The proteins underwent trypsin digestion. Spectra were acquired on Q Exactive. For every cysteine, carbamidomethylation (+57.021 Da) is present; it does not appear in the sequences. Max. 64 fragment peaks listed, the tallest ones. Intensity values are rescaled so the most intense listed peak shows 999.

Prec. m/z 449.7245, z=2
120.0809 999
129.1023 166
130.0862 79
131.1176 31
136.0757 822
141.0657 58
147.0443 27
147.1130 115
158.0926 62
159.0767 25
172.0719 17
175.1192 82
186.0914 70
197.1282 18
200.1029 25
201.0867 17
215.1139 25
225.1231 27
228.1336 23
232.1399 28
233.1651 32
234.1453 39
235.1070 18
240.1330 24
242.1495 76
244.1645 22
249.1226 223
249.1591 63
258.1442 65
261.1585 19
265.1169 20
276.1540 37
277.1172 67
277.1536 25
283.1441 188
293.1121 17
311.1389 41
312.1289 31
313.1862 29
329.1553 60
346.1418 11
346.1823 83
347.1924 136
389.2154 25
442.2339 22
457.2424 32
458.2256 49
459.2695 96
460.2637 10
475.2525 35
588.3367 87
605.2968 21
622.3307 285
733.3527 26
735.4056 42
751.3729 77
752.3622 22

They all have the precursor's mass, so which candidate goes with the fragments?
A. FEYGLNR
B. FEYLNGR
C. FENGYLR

Candidate B.

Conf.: confident
Peak labels: 175.1192 y1, 232.1399 y2, 346.1823 y3, 459.2695 y4, 622.3307 y5, 751.3729 y6, 277.1172 b2, 158.0926 y1-NH3, 215.1139 y2-NH3, 329.1553 y3-NH3, 442.2339 y4-NH3, 605.2968 y5-NH3, 733.3527 y6-H2O, 249.1226 a2, 172.0719 int(NG), 228.1336 int(LN), 249.1591 int(YL-CO), 265.1169 int(EY-CO), 277.1536 int(YL), 293.1121 int(EY), 120.0809 Imm-F, 136.0757 Imm-Y
Likely co-fragmented peptide: YFLQAEK [z=2] - 147.1130 y1, 276.1540 y2, 311.1389 b2, 347.1924 y3, 475.2525 y4, 588.3367 y5, 735.4056 y6, 752.3622 b6